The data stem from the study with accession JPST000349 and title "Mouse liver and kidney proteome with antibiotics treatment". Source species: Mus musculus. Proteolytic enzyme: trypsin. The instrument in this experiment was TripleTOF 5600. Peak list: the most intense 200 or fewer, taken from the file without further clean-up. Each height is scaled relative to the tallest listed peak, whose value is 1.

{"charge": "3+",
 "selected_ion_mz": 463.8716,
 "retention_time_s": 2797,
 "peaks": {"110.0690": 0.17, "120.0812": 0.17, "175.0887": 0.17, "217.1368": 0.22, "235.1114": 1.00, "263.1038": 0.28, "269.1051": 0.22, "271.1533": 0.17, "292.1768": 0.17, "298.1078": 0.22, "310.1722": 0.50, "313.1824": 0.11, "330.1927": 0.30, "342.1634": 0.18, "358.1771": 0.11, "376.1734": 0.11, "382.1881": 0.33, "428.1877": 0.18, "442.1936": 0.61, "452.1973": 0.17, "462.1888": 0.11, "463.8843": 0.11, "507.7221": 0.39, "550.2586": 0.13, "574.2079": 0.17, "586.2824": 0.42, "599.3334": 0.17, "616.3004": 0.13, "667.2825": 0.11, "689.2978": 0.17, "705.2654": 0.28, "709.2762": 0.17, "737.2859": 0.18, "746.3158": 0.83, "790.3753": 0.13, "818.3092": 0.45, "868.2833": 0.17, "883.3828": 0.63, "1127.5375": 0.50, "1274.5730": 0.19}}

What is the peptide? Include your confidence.
DFIMHC(cam)FEYK, probability 0.99

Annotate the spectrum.
235.1114 = a2 | 746.3158 = y5 | 883.3828 = y6 | 442.1936 = y6^2 | 310.1722 = y2 | 586.2824 = y4 | 507.7221 = y7^2 | 263.1038 = b2 | 269.1051 = internal-MH | 1274.5730 = y9 | 110.0690 = Imm-H | 120.0812 = Imm-F | 574.2079 = internal-HC(cam)FE | 358.1771 = b3-H2O

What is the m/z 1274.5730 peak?
The peak at m/z 1274.5730 is assigned to y9, which represents the last 9 residues (FIMHCFEYK), charge 1+.

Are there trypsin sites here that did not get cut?
Zero.

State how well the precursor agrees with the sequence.
Calculated m/z: 463.8704; error: +2.6 ppm.

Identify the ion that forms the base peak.
The peak at m/z 235.1114 is the ion a2, which here means the first 2 residues (DF), charge 1+, minus CO.